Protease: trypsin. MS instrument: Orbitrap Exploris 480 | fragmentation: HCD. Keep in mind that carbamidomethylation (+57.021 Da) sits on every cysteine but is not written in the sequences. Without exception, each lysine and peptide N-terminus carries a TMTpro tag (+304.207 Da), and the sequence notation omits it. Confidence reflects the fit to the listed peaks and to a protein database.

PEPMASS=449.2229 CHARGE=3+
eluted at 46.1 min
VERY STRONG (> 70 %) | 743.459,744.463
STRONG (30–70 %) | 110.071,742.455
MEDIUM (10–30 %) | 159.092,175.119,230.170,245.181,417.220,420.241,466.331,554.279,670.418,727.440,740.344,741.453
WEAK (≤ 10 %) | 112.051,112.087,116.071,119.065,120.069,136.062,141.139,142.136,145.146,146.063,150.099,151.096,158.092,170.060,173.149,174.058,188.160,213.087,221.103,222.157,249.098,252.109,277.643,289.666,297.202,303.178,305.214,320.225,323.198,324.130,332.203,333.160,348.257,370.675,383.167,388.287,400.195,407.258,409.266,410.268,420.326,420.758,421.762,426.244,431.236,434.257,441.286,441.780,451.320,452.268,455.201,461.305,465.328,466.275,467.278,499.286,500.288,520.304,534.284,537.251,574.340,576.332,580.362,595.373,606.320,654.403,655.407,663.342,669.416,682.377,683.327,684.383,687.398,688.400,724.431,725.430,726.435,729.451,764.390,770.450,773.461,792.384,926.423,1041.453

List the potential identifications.
DWGEHNQR
ID confidence: 0.99

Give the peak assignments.
immonium H (110.071), immonium W (159.092), b1 (420.241), y3 (417.220), y1 (175.119), y4 (554.279), y6 (740.344), tag ion (305.214), y4^2 (277.643), b3 (663.342), y7-NH3^2 (455.201), y7 (926.423), y2 (303.178), y3-NH3 (400.195), b4 (792.384), y5 (683.327), immonium R-NH3 (112.087), y1-NH3 (158.092), a4 (764.390), b2 (606.320), y6^2 (370.675), internal GEH (324.130), y4-NH3 (537.251), y5-H2O^2 (333.160)